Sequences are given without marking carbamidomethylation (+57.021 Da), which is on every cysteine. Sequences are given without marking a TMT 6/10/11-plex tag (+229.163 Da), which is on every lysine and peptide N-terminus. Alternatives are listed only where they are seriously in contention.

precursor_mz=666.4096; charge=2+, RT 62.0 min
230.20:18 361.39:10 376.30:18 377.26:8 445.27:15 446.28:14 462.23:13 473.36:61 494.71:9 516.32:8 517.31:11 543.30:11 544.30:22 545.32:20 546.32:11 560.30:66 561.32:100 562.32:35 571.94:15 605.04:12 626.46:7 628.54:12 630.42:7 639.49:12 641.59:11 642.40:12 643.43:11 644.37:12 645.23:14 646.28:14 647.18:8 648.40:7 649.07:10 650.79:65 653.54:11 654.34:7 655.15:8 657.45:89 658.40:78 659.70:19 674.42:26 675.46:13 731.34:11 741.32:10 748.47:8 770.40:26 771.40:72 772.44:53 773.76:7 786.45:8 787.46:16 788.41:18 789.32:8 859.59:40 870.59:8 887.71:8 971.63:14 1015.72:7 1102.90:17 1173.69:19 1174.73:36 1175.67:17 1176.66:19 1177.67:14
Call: MSLNPIAK - 70% / none of these - 30%
Observed mass: 1330.805 Da
Matched peaks: y1 at 376.30; b3-H2O at 543.30; y3 at 560.30; b3 at 561.32; b3 isotope at 562.32; y4-H2O at 639.49; y5 at 771.40; y7 at 971.63

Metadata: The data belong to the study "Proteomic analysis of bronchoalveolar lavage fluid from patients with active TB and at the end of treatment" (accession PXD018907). The sample was taken from Homo sapiens. Exploratory study of the host proteome in bronchoalveolar lavage fluid supernatant from tuberculosis patients, comparing active pretreatment TB cases with clinically cured patients at the end of standard 6-month therapy (one of whom later relapsed). All ten patient samples were multiplexed in a single TMT 10-plex set and fractionated into 10 fractions before LC-MS. Recorded for this sample: material: bronchoalveolar lavage fluid supernatant; mixed groups: active TB pretreatment and end of treatment in one TMT set; extract: albumin and IgG depleted, C18 StageTip fractionated peptides; fraction: fraction 8. Digested with trypsin. Precursors were fragmented using CID; instrument: Orbitrap Fusion Lumos. Fragment masses are of low resolution, good to about 0.5 m/z.